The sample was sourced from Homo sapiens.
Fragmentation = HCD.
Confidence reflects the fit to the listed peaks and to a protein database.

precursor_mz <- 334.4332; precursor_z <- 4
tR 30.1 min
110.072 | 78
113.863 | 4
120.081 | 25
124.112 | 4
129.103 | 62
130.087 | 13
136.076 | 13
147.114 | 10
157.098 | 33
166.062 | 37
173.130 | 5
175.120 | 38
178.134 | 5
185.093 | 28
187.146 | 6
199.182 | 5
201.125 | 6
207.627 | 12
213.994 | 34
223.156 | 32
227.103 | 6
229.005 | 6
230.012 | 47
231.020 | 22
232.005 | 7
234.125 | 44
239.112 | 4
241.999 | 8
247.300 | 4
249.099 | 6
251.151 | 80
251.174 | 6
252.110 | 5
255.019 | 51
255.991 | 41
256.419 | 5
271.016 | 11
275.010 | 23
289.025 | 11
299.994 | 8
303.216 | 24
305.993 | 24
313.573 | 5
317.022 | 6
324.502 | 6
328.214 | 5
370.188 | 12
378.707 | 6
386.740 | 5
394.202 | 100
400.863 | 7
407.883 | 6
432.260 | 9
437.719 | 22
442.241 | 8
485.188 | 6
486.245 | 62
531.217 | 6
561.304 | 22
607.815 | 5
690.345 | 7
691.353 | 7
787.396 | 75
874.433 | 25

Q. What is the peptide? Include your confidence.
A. LLHPSPEEEKR (confident)

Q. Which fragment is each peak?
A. imm. H = 110.07, y1 = 175.12, a2 = 199.18, y3-H2O++ = 207.63, y2 = 303.22, y8+++ = 324.50, y9+++ = 370.19, b7-H2O++ = 378.71, y6++ = 394.20, y10+++ = 407.88, y3 = 432.26, y7++ = 437.72, internal-PEEE = 485.19, y8++ = 486.25, y4 = 561.30, y5 = 690.35, y6 = 787.40, y7 = 874.43

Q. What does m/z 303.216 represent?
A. m/z 303.216 is assigned as y2, that is, the last 2 residues (KR), charge 1+.

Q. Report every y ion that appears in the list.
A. y1, y2, y3, y4, y5, y6, y7, y8, y9 and y10.